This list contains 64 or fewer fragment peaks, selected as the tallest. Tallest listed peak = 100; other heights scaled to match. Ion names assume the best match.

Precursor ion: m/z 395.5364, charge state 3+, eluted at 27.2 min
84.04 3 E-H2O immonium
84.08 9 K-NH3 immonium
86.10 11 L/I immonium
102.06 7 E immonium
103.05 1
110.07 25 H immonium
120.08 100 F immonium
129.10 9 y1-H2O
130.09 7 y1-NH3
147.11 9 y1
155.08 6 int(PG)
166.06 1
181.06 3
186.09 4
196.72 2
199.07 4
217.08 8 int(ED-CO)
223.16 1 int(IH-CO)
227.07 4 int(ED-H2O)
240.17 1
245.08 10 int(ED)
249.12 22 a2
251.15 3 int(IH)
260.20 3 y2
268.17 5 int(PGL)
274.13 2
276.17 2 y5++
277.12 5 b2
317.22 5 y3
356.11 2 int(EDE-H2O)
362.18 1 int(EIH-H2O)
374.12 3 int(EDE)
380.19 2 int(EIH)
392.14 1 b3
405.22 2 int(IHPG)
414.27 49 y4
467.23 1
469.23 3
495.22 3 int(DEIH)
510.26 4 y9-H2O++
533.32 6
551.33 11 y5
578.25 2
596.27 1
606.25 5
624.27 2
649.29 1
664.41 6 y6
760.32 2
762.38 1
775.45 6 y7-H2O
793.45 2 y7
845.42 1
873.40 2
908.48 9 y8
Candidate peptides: {"FEDEIHPGLK": "99%"}
Mods: none; Molecular formula: C54H81N13O17; Matched intensity: 88%; Bond coverage: 8 of 9; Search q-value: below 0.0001

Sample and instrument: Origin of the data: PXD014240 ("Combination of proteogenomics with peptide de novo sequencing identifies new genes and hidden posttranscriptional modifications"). The material is from Sordaria macrospora. Proteins were proteolysed with trypsin.